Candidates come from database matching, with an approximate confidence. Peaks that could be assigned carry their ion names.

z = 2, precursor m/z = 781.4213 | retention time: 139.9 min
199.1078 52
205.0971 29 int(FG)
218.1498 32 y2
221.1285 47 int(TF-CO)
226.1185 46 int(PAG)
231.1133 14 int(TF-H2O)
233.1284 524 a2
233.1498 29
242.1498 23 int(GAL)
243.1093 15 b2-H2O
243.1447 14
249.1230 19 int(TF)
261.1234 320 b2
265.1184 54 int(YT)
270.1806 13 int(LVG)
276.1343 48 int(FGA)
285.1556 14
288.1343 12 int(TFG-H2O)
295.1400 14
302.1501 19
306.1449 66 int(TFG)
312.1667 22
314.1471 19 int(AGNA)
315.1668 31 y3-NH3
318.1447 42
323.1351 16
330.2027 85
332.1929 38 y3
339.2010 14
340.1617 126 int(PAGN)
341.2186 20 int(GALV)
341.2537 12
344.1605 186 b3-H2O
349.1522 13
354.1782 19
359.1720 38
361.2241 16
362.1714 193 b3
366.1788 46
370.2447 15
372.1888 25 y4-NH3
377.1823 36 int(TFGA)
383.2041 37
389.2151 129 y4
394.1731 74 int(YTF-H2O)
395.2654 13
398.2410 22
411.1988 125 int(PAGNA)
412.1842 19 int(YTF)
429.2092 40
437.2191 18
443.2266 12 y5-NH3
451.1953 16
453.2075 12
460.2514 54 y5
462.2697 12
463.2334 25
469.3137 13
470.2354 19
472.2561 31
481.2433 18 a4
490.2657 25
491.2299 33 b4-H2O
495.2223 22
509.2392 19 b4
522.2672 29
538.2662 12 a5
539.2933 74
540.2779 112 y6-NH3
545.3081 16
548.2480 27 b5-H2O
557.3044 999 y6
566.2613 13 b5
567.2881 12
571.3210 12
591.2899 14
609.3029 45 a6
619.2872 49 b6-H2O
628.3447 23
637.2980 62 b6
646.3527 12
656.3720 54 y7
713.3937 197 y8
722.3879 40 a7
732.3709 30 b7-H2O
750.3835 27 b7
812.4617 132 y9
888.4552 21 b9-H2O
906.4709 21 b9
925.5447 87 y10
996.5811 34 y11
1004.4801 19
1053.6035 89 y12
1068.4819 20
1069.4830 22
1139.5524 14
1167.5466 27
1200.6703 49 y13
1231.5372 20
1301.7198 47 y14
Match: PYTFGALVGVPAGNAK, probability 99%
Modified residues: none
Calculated mass: 1560.8300 Da
Share of listed intensity explained: 81%
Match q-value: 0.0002
Protein: Uncharacterized protein (CT1804, Q8KBI3)
Location: 258-273
Observed mass: 1560.828 Da
Termini: one end was not made by the enzyme
Stretches of unproven order: P1-Y2, A15-K16

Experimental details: Organism: Chlorobaculum tepidum TLS. Conditions of this sample: material: whole cell lysate; time: 20 hours post incubation. Enzymatic digestion was performed using trypsin. Frag. method: HCD.